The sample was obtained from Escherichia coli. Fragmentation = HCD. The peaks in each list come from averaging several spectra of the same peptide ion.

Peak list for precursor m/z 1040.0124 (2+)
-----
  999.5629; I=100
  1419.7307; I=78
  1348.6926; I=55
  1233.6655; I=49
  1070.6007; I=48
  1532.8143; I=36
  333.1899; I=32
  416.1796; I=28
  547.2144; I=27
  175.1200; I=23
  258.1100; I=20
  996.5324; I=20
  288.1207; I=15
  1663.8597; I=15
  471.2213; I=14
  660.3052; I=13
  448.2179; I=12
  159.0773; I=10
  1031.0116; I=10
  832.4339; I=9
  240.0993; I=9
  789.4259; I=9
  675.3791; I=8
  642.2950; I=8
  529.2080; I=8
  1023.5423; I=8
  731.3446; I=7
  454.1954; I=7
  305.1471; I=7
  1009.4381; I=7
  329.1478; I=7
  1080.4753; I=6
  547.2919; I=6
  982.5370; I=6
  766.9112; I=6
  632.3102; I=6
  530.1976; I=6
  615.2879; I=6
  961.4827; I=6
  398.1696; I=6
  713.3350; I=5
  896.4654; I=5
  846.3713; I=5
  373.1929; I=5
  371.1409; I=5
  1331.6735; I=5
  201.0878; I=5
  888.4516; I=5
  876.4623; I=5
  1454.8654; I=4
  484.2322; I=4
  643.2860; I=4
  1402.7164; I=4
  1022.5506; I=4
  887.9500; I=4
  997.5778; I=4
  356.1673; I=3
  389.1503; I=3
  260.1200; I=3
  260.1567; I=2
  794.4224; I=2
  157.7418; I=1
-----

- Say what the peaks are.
  y1 +R (175.12) | y3 +SA (333.19) | y4 +D (448.22) | y5 +V (547.29) | y6 +K (675.38) | y7 +N (789.43) | y9 +PL (999.56) | y10 +A (1070.60) | y11 +Y (1233.67) | y12 +D (1348.69) | y13 +A (1419.73) | y14 +L (1532.81) | y14++ (766.91) | y15 +M (1663.86) | y15++ (832.43) | y16++ +Q (896.47) | b2 +SA (159.08) | b3 +E (288.12) | b4 +Q (416.18) | b6 +ML (660.31) | b7 +A (731.34) | b8 +D (846.37) | b9 +Y (1009.44) | b10 +A (1080.48) | y9-NH3 (982.54) | y12-NH3 (1331.67) | y13-NH3 (1402.72) | y16-NH3++ (887.95) | b4-H2O (398.17) | b5-H2O (529.21) | b5-NH3 (530.20) | b6-H2O (642.30) | b7-H2O (713.34) | a6 (632.31) | parent-H2O++ (1031.01) | internal AE (201.09) | internal EQ-H2O (240.10) | internal EQ (258.11) | internal AEQ (329.15) | internal EQM-H2O (371.14) | internal QML (373.19) | internal EQM (389.15) | y16-NH3++ isotope (888.45)

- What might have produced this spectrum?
  1. SAEQMLADYAPLNKVDSAR - 0.99

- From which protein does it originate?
  Ribosomal RNA small subunit methyltransferase C (rsmC, P39406), residues 120 to 138.

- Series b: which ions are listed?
  b2, b3, b4, b6, b7, b8, b9 and b10.

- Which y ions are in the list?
  y1, y3, y4, y5, y6, y7, y9, y10, y11, y12, y13, y14, y15 and y16.

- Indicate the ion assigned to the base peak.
  Peak at m/z 999.5629, assigned y9: the last 9 residues (PLNKVDSAR), charge 1+.